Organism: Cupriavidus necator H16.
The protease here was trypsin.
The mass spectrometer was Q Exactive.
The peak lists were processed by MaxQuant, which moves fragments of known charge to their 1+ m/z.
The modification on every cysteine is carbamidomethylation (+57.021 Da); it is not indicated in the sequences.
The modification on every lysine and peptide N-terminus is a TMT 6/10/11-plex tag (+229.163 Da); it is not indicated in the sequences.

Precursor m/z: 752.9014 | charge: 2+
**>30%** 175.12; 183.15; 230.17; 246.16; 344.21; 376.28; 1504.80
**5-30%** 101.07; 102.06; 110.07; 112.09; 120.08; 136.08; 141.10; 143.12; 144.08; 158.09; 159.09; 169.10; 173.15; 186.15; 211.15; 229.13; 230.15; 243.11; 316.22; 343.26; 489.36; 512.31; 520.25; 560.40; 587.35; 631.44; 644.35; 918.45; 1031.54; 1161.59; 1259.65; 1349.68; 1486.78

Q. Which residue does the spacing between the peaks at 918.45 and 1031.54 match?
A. A gap of 113.09 fits leucine or isoleucine (L/I), residue mass 113.08.

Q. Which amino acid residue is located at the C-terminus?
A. R (arginine).

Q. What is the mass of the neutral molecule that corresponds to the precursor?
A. By the relation M = (m/z − 1.00728) × 2, M is 1503.788 Da.

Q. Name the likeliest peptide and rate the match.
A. NPASFGDLIDAR - very strong, 99%

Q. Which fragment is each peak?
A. tag ion = 230.17 | y2 = 246.16 | parent = 1504.80 | b1 = 344.21 | y1 = 175.12 | y11 = 1161.59 | b7 = 918.45 | y5 = 587.35 | a1 = 316.22 | imm F = 120.08 | imm R-NH3 = 112.09 | b10 = 1259.65 | y1-NH3 = 158.09 | b3 = 512.31 | y2-NH3 = 229.13 | b8 = 1031.54

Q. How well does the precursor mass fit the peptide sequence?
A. The mass error is -0.1 ppm, as the calculated m/z is 752.9015.